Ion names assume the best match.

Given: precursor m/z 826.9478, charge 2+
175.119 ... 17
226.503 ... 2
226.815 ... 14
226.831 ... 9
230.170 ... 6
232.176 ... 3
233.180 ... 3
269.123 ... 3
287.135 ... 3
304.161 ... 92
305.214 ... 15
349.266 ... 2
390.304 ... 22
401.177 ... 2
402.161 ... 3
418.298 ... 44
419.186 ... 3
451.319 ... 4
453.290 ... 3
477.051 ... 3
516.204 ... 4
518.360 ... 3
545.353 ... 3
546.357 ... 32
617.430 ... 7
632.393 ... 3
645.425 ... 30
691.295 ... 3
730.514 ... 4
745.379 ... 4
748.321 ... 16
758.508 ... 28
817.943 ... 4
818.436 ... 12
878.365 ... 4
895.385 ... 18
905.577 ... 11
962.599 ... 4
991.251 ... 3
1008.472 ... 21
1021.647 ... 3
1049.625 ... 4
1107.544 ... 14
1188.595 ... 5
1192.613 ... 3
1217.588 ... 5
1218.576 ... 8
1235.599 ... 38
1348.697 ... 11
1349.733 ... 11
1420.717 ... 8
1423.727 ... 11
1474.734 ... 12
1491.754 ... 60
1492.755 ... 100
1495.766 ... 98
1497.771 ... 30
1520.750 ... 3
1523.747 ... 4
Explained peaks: {"y1 +R": 175.119, "y2 +E": 304.161, "y3 +D": 419.186, "y6 +SAN": 691.295, "y7 +G": 748.321, "y8 +F": 895.385, "y9 +L": 1008.472, "y10 +V": 1107.544, "y11 +Q": 1235.599, "b1 +(tmtpro)-I": 418.298, "b2 +Q": 546.357, "b3 +V": 645.425, "b4 +L": 758.508, "b5 +F": 905.577, "b6 +G": 962.599, "b7 +S": 1049.625, "b10 +AND": 1349.733, "y2-NH3": 287.135, "y3-H2O": 401.177, "y3-NH3": 402.161, "y4-NH3": 516.204, "y8-NH3": 878.365, "y11-H2O": 1217.588, "y11-NH3": 1218.576, "a1": 390.304, "a2": 518.360, "a3": 617.430, "a4": 730.514, "p-H2O²⁺": 817.943, "p-NH3²⁺": 818.436, "whole tag": 305.214}
Peptide matches:
* (tmtpro)-IQVLFGSANDER (confident)
Calculated mass: 1651.8854 Da; Bond coverage: 10 of 11; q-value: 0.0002; Protein: Phosphoribosylaminoimidazole carboxylase catalytic subunit (purE, Q6MIY6); Neutral mass: 1651.881 Da

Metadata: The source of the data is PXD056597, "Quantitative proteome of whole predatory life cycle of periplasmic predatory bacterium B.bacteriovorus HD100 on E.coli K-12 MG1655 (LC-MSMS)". The sample was sourced from Bdellovibrio bacteriovorus HD100. The enzyme used for digestion was trypsin. MS instrument: Orbitrap Fusion Lumos.